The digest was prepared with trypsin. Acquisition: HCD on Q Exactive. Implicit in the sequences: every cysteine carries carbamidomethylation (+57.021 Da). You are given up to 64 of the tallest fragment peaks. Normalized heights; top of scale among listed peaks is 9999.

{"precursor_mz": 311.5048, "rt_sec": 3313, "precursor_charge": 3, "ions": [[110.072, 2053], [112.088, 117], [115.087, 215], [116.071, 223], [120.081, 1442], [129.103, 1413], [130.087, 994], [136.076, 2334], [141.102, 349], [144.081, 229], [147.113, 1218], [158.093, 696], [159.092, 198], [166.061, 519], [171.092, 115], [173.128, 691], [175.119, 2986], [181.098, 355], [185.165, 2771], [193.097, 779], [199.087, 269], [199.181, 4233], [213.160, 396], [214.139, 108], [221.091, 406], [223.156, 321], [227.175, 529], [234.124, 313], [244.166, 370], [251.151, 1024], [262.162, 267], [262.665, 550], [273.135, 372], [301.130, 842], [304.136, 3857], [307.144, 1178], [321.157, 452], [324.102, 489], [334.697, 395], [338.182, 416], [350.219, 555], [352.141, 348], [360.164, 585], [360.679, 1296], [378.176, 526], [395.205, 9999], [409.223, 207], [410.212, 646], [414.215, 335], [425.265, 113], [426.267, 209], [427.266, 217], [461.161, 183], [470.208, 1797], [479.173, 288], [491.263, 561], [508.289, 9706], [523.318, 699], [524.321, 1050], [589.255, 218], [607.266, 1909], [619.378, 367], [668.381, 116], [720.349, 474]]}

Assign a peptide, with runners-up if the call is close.
- LVLHYCK: 0.99

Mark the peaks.
ion	m/z
Imm-H	110.072
y1-H2O	129.103
y1-NH3	130.087
Imm-Y	136.076
y1	147.113
a2	185.165
b2	213.160
y4++	304.136
y2	307.144
int(VLH)	350.219
y5++	360.679
y6++	410.212
int(LHY)	414.215
int(HYC)	461.161
y3	470.208
y4-H2O	589.255
y4	607.266
y5	720.349

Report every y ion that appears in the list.
y1, y2, y3, y4, y5 and y6.

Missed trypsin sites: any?
No site was missed.

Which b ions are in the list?
b2.